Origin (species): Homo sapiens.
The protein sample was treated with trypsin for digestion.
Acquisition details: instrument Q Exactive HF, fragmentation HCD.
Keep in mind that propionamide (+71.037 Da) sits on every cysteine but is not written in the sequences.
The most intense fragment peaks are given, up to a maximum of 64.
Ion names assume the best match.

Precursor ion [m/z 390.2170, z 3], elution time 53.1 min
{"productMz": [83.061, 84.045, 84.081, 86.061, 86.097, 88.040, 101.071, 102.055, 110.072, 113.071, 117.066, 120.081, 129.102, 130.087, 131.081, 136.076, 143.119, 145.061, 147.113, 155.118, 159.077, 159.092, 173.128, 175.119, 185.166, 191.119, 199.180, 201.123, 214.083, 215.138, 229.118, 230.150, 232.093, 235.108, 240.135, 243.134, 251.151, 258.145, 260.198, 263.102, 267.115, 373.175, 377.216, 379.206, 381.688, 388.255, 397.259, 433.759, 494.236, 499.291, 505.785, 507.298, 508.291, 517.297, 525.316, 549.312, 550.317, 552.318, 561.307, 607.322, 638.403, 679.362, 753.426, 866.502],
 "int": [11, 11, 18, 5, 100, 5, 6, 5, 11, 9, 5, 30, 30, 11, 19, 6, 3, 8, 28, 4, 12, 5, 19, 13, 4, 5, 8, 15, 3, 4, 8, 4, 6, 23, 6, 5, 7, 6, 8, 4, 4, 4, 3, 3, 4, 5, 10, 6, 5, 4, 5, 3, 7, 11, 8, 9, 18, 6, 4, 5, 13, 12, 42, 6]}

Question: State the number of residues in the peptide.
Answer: The peptide has 11 residues.

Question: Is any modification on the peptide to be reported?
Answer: No, there is none to report.

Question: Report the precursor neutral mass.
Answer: The value is 1167.629 Da, the product of (m/z − 1.00728) and 3.

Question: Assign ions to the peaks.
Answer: y1 +K at 147.113, y2 +L at 260.198, y3 +H at 397.259, y4 +Q at 525.316, y5 +I at 638.403, y6 +D at 753.426, y6++ at 377.216, y7++ +I at 433.759, y9++ +GS at 505.785, b2 +AS at 159.077, y1-H2O at 129.102, y1-NH3 at 130.087, y4-NH3 at 508.291, a2 at 131.081, internal-SG-CO at 117.066, internal-SG at 145.061, internal-SI-CO at 173.128, internal-SI at 201.123, internal-SGS-H2O at 214.083, internal-ID at 229.118, internal-SGS at 232.093, internal-GSI-H2O at 240.135, internal-HL at 251.151, internal-GSI at 258.145, internal-GSID at 373.175, internal-DIQH at 494.236, immonium Q-NH3 at 84.045, immonium K-NH3 at 84.081, immonium L/I at 86.097, immonium D at 88.040, immonium Q at 101.071, immonium H at 110.072

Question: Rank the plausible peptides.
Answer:
1. ASGSIDIQHLK, 0.99

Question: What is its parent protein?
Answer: Cytoplasmic dynein 2 intermediate chain 1 (DYNC2I1, Q8WVS4), residues 1026 to 1036.

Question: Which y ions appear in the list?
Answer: y1, y2, y3, y4, y5, y6, y7 and y9.